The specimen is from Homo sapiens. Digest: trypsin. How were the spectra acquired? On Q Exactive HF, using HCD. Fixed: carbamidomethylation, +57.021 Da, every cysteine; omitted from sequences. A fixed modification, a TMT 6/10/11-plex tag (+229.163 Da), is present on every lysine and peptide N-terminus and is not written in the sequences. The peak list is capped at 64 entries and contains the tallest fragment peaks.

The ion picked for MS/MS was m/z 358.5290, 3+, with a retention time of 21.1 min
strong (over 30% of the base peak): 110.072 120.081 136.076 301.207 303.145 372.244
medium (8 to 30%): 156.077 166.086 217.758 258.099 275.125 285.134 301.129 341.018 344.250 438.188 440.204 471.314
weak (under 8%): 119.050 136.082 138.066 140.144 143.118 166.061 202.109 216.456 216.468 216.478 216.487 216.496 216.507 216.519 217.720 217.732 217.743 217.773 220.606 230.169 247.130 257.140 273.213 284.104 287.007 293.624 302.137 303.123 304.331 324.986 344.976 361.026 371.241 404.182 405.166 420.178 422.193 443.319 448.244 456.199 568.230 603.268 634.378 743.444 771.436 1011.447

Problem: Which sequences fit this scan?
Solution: AAVYHHF (confident, 99%)

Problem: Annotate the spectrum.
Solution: imm H 110.072, imm F 120.081, imm Y 136.076, y1 166.086, y3++ 220.606, cleaved tag 230.169, internal-HH-CO 247.130, a1 273.213, internal-HH 275.125, y2-H2O 285.134, internal-YH 301.129, b1 301.207, y4++ 302.137, y2 303.145, a2 344.250, b2 372.244, y3-H2O 422.193, internal-YHH 438.188, y3 440.204, a3 443.319, b3 471.314, y4 603.268, b4 634.378, a5 743.444, b5 771.436